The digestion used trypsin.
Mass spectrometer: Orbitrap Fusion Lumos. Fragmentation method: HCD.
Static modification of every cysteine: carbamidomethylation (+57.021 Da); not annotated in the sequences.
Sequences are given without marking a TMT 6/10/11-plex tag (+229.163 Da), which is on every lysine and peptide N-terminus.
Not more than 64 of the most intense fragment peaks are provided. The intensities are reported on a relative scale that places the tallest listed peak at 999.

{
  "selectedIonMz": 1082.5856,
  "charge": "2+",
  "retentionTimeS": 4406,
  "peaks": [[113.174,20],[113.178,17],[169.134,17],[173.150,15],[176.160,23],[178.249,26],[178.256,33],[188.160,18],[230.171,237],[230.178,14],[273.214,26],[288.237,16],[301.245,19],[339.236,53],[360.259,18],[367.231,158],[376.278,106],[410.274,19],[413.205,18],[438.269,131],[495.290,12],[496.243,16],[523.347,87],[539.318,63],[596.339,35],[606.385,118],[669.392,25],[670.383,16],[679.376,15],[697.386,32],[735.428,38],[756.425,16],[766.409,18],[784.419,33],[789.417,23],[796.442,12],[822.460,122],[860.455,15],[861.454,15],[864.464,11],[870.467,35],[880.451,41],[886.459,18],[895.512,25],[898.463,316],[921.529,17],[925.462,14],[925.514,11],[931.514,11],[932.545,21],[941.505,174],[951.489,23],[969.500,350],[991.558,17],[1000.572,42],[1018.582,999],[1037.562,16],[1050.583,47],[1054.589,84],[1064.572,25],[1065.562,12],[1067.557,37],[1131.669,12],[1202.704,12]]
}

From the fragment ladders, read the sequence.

The 2+ precursor ion, m/z 1082.5856, has neutral mass 2163.157 Da.

y ladder as read from the C-terminus, with water plus a proton (19.018) as the base:
y1 376.278: +357.260 = K(+229.16)
y2 523.347: +147.069 = F
y3 670.383: +147.036 = M(+15.99)
y5 886.459: +216.076 = a gap that fits D + T, or E + S (order open)
Between the last y ion and the whole peptide (MH+): 1277.70 = an unread stretch

Reading the b ions from the N-terminus, with a proton (1.007) as the start:
b1 367.231: +366.224 = H with the terminal +229.16
b2 438.269: +71.038 = A
b3 539.318: +101.049 = T
b4 596.339: +57.021 = G
b5 697.386: +101.047 = T
b6 784.419: +87.033 = S
b7 898.463: +114.044 = N
b8 969.500: +71.037 = A

Joining the ladders at b 969.500 and y 886.459: 309.21 = an unread stretch

What the steps support is HATGTSNA(309.21 Da)(216.076 Da)M(ox)FK; they leave the rest open.

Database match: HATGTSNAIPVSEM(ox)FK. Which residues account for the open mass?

309.21 Da is IPV, whose residues add up to 309.205.
216.076 Da is SE, whose residues add up to 216.075.
Calculated mass 2163.140 Da; observed 2163.157 Da.

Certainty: 0.99
Ion assignments:
230.171  cleaved tag
339.236  a1
367.231  b1
376.278  y1
410.274  a2
413.205  internal PVSE
438.269  b2
523.347  y2
539.318  b3
596.339  b4
606.385  y3-CH4SO
669.392  a5
670.383  y3
679.376  b5-H2O
697.386  b5
735.428  y4-CH4SO
756.425  a6
766.409  b6-H2O
784.419  b6
822.460  y5-CH4SO
870.467  a7
880.451  b7-H2O
886.459  y5
898.463  b7
921.529  y6-CH4SO
941.505  a8
951.489  b8-H2O
969.500  b8
1018.582  y7-CH4SO
1050.583  prec-CH4SO^2
1064.572  b9-H2O
1065.562  b9-NH3
1131.669  y8-CH4SO
1202.704  y9-CH4SO